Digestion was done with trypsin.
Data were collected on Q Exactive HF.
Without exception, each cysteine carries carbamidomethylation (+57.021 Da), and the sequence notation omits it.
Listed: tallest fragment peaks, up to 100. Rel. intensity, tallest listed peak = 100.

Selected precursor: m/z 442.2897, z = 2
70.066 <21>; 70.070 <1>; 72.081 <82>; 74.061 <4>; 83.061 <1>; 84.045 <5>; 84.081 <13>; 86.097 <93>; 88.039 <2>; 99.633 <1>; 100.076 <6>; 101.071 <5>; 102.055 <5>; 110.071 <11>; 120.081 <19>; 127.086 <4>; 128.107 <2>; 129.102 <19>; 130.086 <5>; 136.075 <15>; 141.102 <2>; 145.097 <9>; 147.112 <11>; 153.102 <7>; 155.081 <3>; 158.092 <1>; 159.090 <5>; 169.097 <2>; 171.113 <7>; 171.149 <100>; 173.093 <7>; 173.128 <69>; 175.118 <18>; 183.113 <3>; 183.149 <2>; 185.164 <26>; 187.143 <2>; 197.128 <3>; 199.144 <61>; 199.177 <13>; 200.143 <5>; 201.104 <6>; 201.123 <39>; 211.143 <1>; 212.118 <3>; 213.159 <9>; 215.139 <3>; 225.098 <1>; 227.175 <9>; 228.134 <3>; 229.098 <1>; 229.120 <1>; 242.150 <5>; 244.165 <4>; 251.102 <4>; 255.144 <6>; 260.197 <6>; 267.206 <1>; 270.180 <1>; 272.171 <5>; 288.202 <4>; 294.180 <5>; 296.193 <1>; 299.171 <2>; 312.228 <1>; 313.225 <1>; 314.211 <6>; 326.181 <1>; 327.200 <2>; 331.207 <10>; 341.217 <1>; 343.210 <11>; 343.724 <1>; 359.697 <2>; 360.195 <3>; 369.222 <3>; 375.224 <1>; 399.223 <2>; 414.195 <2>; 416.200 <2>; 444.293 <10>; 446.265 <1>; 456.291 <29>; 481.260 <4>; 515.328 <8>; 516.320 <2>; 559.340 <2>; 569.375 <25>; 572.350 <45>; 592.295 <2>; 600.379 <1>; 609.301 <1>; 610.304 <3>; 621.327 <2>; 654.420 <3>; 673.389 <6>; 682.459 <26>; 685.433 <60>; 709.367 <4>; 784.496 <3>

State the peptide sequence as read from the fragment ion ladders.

The neutral mass is 882.565 Da for the 2+ precursor at m/z 442.2897.

y ions in order from the C-terminus, measured from water plus a proton (19.018):
y1 175.118: +156.100 = R
y 331.207: +156.089 = a gap, perhaps R, or G + V
y 444.293: +113.086 = L/I
y 515.328: +71.035 = A
y 572.350: +57.022 = G
y 685.433: +113.083 = L/I
y 784.496: +99.063 = V
Between the last y ion and the whole peptide (MH+): 99.08 = V

Reading the b ions from the N-terminus, with a proton (1.007) as the start:
b2 199.144: +198.137 = tentatively V + V
b3 312.228: +113.084 = L/I

What the steps support is VVLGAL<gap 156.089>R; they leave the rest open. Each L may be isoleucine.

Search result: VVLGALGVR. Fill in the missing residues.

156.089: GV, 156.090 by calculation
The whole peptide comes to 882.565 Da, against 882.565 measured.

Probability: 0.99
Matched peaks:
imm V 72.081
imm L/I 86.097
y1-NH3 158.092
internal-LG 171.113
a2 171.149
y1 175.118
internal-VL-CO 185.164
b2 199.144
internal-VL 213.159
internal-LGA 242.150
internal-VLG 270.180
internal-GALG 299.171
b3 312.228
y3 331.207
internal-VLGA 341.217
y4 444.293
y5 515.328
y6 572.350
y7 685.433
y8 784.496